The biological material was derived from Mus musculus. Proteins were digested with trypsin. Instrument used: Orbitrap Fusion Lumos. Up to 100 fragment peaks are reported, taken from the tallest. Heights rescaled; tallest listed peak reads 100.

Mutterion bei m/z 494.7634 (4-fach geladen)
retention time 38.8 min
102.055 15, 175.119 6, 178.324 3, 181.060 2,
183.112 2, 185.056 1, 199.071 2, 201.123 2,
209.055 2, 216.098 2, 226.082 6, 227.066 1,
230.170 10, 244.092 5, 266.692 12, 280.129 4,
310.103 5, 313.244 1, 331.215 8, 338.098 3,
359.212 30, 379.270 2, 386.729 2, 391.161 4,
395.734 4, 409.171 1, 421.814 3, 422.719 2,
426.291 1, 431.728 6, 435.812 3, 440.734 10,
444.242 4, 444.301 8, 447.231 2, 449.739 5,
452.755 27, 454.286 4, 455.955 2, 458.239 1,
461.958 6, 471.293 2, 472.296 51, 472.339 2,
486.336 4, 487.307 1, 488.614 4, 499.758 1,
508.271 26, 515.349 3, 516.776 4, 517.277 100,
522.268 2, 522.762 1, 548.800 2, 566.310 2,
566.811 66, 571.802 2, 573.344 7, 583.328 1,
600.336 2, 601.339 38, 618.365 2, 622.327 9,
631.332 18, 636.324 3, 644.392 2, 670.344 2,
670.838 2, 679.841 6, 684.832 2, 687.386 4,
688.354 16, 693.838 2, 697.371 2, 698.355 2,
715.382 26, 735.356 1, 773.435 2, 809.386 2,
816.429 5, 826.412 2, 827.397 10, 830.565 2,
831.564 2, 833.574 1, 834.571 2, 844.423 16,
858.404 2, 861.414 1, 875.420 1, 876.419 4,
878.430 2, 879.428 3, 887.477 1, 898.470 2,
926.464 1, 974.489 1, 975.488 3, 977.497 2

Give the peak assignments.
102.06,immonium E
175.12,y1
216.10,internal EN-CO
226.08,internal EN-H2O
230.17,intact tag
244.09,internal EN
266.69,y2^2
331.22,y3^2
359.21,b1
386.73,y4-H2O^2
395.73,y4^2
444.24,y5-NH3^2
444.30,a2
452.76,y5^2
454.29,b2-H2O
472.30,b2
487.31,internal Q(+0.98)K(+229.16)
508.27,y6-H2O^2
515.35,y2-NH3
517.28,y6^2
566.81,y7^2
573.34,a3
583.33,b3-H2O
601.34,b3
622.33,y8-H2O^2
631.33,y8^2
644.39,y3-NH3
679.84,y9-NH3^2
687.39,a4
688.35,y9^2
697.37,b4-H2O
698.36,b4-NH3
715.38,b4
773.44,y4-NH3
816.43,a5
826.41,b5-H2O
827.40,b5-NH3
844.42,b5
887.48,y5-NH3
926.46,b6-NH3

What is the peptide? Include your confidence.
(+229.16)-ELENEVENEQ(+0.98)K(+229.16)R
Est. probability: 99%
Could also be: none